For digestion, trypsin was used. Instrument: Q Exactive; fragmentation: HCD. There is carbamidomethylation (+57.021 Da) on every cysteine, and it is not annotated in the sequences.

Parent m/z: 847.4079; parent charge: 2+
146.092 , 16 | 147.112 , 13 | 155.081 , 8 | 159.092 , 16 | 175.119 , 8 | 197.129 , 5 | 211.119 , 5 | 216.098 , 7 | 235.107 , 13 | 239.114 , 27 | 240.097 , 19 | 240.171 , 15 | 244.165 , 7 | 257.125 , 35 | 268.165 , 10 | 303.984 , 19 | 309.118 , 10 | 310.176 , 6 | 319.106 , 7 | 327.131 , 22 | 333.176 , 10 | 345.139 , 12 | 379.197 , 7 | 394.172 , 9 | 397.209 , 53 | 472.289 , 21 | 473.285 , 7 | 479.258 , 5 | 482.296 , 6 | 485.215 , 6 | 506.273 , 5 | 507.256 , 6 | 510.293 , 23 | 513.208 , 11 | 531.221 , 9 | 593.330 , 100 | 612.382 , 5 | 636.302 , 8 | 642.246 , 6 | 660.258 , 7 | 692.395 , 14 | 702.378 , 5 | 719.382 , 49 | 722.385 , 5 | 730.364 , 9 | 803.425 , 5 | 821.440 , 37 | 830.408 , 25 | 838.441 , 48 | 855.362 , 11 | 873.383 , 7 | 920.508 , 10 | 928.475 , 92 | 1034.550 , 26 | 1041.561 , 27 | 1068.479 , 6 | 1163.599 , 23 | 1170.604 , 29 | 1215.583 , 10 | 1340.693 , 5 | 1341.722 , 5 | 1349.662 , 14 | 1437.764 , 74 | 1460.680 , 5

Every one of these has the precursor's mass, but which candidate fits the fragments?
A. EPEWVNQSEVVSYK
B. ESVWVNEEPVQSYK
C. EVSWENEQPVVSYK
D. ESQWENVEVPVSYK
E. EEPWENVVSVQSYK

(D)
A count of matched b and y ions gives 3 for A, 3 for B, 4 for C, 14 for D and 3 for E.

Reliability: 0.99
Peaks accounted for: 593.330 [y5+] | 397.209 [y3+] | 821.440 [y7+] | 1034.550 [y9+] | 1163.599 [y10+] | 327.131 [b3-H2O+] | 159.092 [Imm-W] | 1349.662 [y11+] | 692.395 [y6+] | 147.112 [y1+] | 345.139 [b3+] | 513.208 [b4-H2O+] | 855.362 [b7-H2O+] | 920.508 [y8+] | 730.364 [y12-H2O++] | 531.221 [b4+] | 379.197 [y3-H2O+] | 660.258 [b5+] | 873.383 [b7+] | 642.246 [b5-H2O+] | 310.176 [y2+] | 479.258 [y4-NH3+] | 803.425 [y7-H2O+]
Probable co-eluting peptide: QQPGIELPETEPSLR/2 at m/z 847.44, with 175.119 [y1+] | 257.125 [b2+] | 472.289 [y4+] | 702.378 [y6+] | 928.475 [y8+] | 1041.561 [y9+] | 1170.604 [y10+] | 1437.764 [y13+]